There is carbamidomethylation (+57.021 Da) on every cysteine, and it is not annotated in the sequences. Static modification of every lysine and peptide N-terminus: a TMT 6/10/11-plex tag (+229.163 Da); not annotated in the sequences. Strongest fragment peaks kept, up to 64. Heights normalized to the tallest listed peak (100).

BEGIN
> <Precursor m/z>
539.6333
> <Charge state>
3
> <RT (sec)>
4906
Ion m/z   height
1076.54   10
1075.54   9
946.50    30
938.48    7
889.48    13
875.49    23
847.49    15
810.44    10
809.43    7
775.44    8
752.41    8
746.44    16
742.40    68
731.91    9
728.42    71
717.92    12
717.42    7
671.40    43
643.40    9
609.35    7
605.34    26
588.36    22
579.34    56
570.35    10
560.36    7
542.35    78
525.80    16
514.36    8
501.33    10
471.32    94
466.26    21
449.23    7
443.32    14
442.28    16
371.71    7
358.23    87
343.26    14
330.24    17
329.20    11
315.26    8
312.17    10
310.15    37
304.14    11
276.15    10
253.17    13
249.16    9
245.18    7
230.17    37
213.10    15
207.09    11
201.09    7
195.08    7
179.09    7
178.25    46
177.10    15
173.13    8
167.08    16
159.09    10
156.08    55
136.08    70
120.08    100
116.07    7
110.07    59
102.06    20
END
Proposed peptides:
1) QLAEGFYIRPGH [0.99]
Chemical formula: C72[13C]4H114N19[15N]O19
Calculated monoisotopic mass: 1615.8674 Da
Error: +6.6 ppm
Intensity explained: 72%
Cleavages seen: 11 of 11
Taxon: Desulfitobacterium hafniense
Neutral mass: 1615.878 Da
Order taken from the database: none
Fragment matches:
102.06: imm. E
110.07: imm. H
120.08: imm. F
136.08: imm. Y
156.08: y(1)
201.09: AE internal
213.10: y(2)
230.17: whole tag
310.15: y(3)
330.24: a(1)
358.23: b(1)
371.71: y(6) 2+
443.32: a(2)
449.23: y(4)-NH3
466.26: y(4)
471.32: b(2)
514.36: a(3)
542.35: b(3)
579.34: y(5)
643.40: a(4)
671.40: b(4)
728.42: b(5)
742.40: y(6)
847.49: a(6)
875.49: b(6)
889.48: y(7)
946.50: y(8)
1075.54: y(9)
1076.54: y(9) isotope

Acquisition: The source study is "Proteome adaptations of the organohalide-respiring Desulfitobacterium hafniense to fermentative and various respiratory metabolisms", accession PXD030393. The sample was taken from Desulfitobacterium hafniense DCB-2. The sample: strain: DCB-2; material: cells; extract: OFF-Gel peptide fraction; fraction: 10. The peptides result from digestion with trypsin. Mass spectrometer Orbitrap Fusion Lumos, fragmentation HCD.